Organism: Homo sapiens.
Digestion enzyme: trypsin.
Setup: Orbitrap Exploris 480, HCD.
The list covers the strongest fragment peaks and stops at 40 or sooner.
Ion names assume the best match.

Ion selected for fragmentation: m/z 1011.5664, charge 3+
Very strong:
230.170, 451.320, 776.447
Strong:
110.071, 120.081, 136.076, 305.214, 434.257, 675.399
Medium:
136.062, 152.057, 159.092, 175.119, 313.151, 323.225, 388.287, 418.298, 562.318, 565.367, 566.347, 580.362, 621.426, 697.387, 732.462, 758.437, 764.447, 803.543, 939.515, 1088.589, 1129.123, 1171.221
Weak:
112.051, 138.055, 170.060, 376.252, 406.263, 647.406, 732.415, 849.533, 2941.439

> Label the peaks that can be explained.
451.320,y1 +K[+304.2071]
566.347,y2 +D
697.387,y3 +M
939.515,y5 +EI
1129.123,y14++
434.257,b1 +[+304.2071]-E
562.318,b2 +Q
675.399,b3 +L
776.447,b4 +T
1088.589,b7 +PSQ
758.437,b4-H2O
406.263,a1
647.406,a3
313.151,PSQ internal
305.214,tag ion

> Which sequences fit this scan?
[+304.2071]-EQLTPSQIMSLEK[+304.2071]EIMDK[+304.2071] (99%)

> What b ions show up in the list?
b1, b2, b3, b4 and b7.

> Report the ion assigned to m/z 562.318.
The signal at m/z 562.318 is annotated b2: the first 2 residues (EQ), charge 1+.

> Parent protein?
Transcription factor A, mitochondrial (TFAM, Q00059), residues 119 to 136.

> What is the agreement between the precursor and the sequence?
Taking 1011.5658 as the calculated m/z, the error equals +0.6 ppm.